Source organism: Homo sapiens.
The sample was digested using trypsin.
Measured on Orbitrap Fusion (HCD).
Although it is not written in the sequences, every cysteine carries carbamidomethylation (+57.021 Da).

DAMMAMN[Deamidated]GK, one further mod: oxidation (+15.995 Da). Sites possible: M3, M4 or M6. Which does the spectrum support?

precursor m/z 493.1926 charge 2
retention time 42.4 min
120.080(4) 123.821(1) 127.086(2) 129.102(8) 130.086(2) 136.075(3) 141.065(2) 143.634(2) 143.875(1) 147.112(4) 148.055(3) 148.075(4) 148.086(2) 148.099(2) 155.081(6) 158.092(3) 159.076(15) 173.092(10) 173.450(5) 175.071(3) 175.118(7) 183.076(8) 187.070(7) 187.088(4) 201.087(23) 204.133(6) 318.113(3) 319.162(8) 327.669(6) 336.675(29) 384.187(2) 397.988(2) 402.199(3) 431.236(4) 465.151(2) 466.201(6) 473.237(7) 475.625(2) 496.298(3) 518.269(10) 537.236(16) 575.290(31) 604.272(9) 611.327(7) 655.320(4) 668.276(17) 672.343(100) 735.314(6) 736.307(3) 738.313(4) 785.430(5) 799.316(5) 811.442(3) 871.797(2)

The site is M6, that is, DAMMAM[Oxidation]N[Deamidated]GK. M6, not M4, is consistent with y4+ at 466.201 and y5+ at 537.236. There is a fit between y4+ at 466.201, y5+ at 537.236 and y6+ at 668.276 and M6, and none between y4+ at 466.201, y5+ at 537.236 and y6+ at 668.276 and M3.

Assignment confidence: confident
Assignments: 147.112 [y1+], 204.133 [y2+], 319.162 [y3+], 466.201 [y4+], 537.236 [y5+], 668.276 [y6+], 799.316 [y7+], 187.070 [b2+], 318.113 [b3+], 129.102 [y1-H2O+], 130.086 [y1-NH3+], 402.199 [y4-CH4SO+], 473.237 [y5-CH4SO+], 735.314 [y7-CH4SO+], 159.076 [a2+], 465.151 [internal MAM[Oxidation]N[Deamidated]]